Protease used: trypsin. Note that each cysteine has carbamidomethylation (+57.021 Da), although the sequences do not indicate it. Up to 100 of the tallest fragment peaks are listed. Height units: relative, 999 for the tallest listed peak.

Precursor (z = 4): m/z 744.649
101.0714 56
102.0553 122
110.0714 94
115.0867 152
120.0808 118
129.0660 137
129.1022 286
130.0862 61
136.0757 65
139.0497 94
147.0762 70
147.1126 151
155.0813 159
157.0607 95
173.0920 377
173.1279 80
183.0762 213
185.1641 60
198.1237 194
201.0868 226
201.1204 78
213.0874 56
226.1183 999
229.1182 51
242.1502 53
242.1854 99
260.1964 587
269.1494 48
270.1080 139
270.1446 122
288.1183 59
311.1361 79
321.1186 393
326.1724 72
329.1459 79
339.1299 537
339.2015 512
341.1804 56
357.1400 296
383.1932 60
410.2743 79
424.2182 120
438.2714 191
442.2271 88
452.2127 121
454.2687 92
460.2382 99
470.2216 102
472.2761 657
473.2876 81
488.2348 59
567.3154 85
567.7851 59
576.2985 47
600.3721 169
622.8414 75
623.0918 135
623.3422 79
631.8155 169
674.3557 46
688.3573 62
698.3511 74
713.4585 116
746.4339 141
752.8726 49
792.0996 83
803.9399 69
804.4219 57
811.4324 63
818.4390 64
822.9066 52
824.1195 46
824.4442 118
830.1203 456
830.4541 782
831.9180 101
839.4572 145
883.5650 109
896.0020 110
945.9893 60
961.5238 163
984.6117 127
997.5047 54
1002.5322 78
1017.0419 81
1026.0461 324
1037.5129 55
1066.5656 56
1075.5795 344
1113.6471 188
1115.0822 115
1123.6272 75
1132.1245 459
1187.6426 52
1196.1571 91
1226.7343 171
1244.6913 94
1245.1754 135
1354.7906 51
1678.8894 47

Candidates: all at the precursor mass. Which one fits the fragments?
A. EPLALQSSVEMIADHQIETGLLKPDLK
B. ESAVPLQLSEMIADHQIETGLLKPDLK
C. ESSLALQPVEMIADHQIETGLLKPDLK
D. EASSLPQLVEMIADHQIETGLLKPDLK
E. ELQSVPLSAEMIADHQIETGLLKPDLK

EASSLPQLVEMIADHQIETGLLKPDLK, choice D.

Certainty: almost certain
Labelled peaks: int PQ 226.1183, y15-H2O^2 830.4541, y4 472.2761, y2 260.1964, int LPQ 339.2015, y20^2 1132.1245, y22^3 830.1203, a2 173.0920, y19^2 1075.5795, y18^2 1026.0461, b4-H2O 357.1400, y1-H2O 129.1022, b2 201.0868, b2-H2O 183.0762, int PQ-CO 198.1237, int PQLV 438.2714, y10 1113.6471, y11 1226.7343, y5 600.3721, y17^2 961.5238, y1 147.1126, y15^2 839.4572, y13^2 746.4339, b3-H2O 270.1080, y9 984.6117, a1 102.0553, y6 713.4585, y16^2 896.0020, y8 883.5650, b5-H2O 470.2216, a5 460.2382, y2-H2O 242.1854, Imm-H 110.0714, y22^2 1244.6913, y4-H2O 454.2687, y21^2 1196.1571, int PQLVE 567.3154, y18-H2O^2 1017.0419, int PQLVEM 698.3511, int PDL 326.1724, y14^2 803.9399, y1-NH3 130.0862, b5 488.2348, b3 288.1183, int KPD 341.1804, Imm-Q 101.0714, int PD 213.0874, y19-H2O^2 1066.5656, b10-NH3 1037.5129, int QL 242.1502, y21-NH3^2 1187.6426, int VE 229.1182, y12 1354.7906